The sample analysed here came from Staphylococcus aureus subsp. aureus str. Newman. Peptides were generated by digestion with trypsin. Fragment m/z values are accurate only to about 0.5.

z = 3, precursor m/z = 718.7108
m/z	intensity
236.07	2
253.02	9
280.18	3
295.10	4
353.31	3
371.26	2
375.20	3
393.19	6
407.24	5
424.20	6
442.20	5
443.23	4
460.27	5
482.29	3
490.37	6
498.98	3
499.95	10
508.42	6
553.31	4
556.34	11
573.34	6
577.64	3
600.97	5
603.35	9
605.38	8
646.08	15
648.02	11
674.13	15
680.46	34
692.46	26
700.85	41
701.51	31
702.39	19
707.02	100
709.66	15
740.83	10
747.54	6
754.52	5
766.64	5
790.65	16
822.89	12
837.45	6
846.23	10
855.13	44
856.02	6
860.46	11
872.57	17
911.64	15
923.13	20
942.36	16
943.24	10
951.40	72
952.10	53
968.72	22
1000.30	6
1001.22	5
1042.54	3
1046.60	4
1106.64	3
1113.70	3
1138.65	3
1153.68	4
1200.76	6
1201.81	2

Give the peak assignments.
y3 353.31, y4 482.29, y6 747.54, y8^2+ 499.95, y9 1113.70, y10 1200.76, y10^2+ 600.97, y12^2+ 700.85, y13^2+ 766.64, y14^2+ 822.89, y15^2+ 872.57, y16^2+ 923.13, y18^3+ 680.46, b2 253.02, b7 754.52, b8 855.13, b4-18 393.19, b6-18 605.38, y17^2+ or b17^2+ 951.40, b8 isotope 856.02, y10 isotope 1201.81

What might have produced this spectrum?
1) DHGTVLMTVSDK(+8.01)DK(+8.01)EEVVK(+8.01), near certain, 99%

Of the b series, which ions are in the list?
b2, b7 and b8.

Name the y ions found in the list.
y3, y4, y6, y8, y9, y10, y12, y13, y14, y15, y16 and y18.

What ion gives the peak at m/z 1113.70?
m/z 1113.70 is assigned as y9, that is, the last 9 residues (DKDKEEVVK), charge 1+.